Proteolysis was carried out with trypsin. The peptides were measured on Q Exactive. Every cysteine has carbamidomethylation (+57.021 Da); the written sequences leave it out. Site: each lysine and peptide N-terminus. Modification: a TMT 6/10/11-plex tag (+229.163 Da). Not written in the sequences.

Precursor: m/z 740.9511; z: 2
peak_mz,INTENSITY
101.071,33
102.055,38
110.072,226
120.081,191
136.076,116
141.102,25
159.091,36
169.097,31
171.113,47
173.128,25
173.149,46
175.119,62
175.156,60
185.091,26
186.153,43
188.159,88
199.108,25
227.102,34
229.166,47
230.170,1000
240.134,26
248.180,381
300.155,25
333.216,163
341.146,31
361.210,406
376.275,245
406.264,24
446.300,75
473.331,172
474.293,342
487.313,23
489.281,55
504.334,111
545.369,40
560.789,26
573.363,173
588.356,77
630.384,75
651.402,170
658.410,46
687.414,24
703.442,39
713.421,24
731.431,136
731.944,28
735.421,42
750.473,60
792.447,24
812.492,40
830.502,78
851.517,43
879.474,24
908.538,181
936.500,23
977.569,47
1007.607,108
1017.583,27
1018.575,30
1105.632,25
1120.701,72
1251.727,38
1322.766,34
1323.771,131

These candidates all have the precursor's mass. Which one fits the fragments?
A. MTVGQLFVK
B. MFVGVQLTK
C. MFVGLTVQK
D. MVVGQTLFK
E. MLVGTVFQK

E, i.e. MLVGTVFQK. Matched b and y ions stand at 4 for A, 5 for B, 7 for C, 4 for D and 16 for E.

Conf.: confident
Peak annotations: 101.071 = immonium Q, 120.081 = immonium F, 230.170 = whole tag, 333.216 = a1, 361.210 = b1, 376.275 = y1, 446.300 = a2, 474.293 = b2, 487.313 = y2-NH3, 504.334 = y2, 545.369 = a3, 573.363 = b3, 630.384 = b4, 651.402 = y3, 713.421 = b5-H2O, 731.431 = b5, 731.944 = precursor-H2O^2+, 750.473 = y4, 812.492 = b6-H2O, 830.502 = b6, 851.517 = y5, 908.538 = y6, 977.569 = b7, 1007.607 = y7, 1105.632 = b8, 1120.701 = y8